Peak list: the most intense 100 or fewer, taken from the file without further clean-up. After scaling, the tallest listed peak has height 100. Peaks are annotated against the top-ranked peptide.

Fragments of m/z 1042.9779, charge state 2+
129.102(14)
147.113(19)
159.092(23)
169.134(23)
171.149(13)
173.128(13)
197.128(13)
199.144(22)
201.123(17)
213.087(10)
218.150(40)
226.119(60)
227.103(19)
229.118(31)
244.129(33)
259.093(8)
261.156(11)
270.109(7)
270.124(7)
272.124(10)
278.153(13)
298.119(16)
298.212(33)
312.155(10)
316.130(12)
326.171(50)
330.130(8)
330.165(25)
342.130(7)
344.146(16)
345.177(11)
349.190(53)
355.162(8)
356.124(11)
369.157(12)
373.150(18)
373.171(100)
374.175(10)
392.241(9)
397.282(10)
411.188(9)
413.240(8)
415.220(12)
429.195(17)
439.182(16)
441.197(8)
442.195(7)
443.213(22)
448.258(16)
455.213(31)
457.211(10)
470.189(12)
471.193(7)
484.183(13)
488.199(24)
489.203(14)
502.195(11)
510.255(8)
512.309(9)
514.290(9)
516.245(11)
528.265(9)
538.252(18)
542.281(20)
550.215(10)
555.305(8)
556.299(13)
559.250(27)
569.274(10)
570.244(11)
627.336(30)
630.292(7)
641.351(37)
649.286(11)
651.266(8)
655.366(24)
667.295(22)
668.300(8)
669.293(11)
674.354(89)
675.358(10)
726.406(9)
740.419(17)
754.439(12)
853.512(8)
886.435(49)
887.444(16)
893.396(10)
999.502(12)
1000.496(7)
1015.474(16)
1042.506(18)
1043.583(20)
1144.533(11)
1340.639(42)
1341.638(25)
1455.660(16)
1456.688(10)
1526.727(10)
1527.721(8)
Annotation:
147.113,y1
218.150,y2
349.190,y3
448.258,y4
674.354,y6
886.435,y8
1015.474,y9
1340.639,y12
1455.660,y13
244.129,b2
373.171,b3
559.250,b4
630.292,b5
129.102,y1-H2O
201.123,y2-NH3
226.119,b2-H2O
355.162,b3-H2O
345.177,a3
312.155,int(DPV)
326.171,int(PVE)
342.130,int(EPD)
373.150,int(WAD)
439.182,int(EPDP)
441.197,int(DPVE)
455.213,int(PVEE)
457.211,int(PEVM)
502.195,int(EWAD)
538.252,int(PDPEV)
667.295,int(PVEEPD)
669.293,int(PDPEVM)
159.092,immonium W
374.175,b3+i
668.300,int(PVEEPD)+i
675.358,y6+i
887.444,y8+i
1341.638,y12+i
Interpretation: [+43.0058]-TVEWADPVEEPDPEVMAK
Assignment confidence: 0.99
Modified residues: carbamylation on the N-terminus
Calculated mass: 2083.9408 Da
Precursor mass error: +0.2 ppm
Backbone bonds with an ion: 12 of 17
Protein: Heterogeneous nuclear ribonucleoprotein R (HNRNPR, O43390)
Position in protein: 322-339
Protein's organism: Homo sapiens

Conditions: The analysed material came from Homo sapiens. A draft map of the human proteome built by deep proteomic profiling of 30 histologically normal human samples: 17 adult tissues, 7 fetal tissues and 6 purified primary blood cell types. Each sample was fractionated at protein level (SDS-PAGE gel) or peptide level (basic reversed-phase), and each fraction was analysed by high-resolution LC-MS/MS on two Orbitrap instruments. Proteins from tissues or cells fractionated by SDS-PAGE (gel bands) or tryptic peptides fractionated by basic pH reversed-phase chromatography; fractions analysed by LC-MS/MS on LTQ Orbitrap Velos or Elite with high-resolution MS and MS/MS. Sample conditions: clinical group: histologically normal; time: adult; material: monocytes; extract: basic reversed-phase peptide fractionation; method: basic reversed-phase fractionation, LTQ Orbitrap Elite; fraction: 15. Fragmentation method: HCD.